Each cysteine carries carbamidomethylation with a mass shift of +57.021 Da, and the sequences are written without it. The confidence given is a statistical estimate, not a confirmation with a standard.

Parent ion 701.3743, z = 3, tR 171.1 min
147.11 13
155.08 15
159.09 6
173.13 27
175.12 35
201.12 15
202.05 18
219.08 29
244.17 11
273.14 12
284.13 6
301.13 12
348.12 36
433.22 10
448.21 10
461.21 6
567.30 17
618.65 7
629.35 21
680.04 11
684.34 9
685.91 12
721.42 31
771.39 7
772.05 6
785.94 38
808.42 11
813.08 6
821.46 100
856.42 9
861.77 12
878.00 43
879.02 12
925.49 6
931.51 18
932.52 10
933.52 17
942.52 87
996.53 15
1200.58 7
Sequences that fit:
#1 AM(+15.99)EIAEALGRIPQTVLW(+31.99)R (medium, 80%)
Measured neutral mass: 2101.101 Da
Marked peaks: 821.46 = y14^2; 942.52 = y16^2; 878.00 = y15^2; 785.94 = y13^2; 348.12 = b3; 175.12 = y1; 721.42 = y12^2; 219.08 = b2; 173.13 = internal TV-CO; 629.35 = y10^2; 931.51 = y7; 933.52 = y16-H2O^2; 155.08 = b2-CH4SO; 201.12 = internal TV; 685.91 = y11^2; 680.04 = p-CH4SO^3; 433.22 = a4; 284.13 = b3-CH4SO; 159.09 = imm W; 461.21 = b4

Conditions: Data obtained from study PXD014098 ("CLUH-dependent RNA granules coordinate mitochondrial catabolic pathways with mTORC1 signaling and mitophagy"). Species sampled: Mus musculus. Sample details: material: primary hepatocytes; genotype: liver-specific Cluh knockout. Protein digestion was performed with trypsin. The fragmentation method was HCD, and the measurements were made on Q Exactive.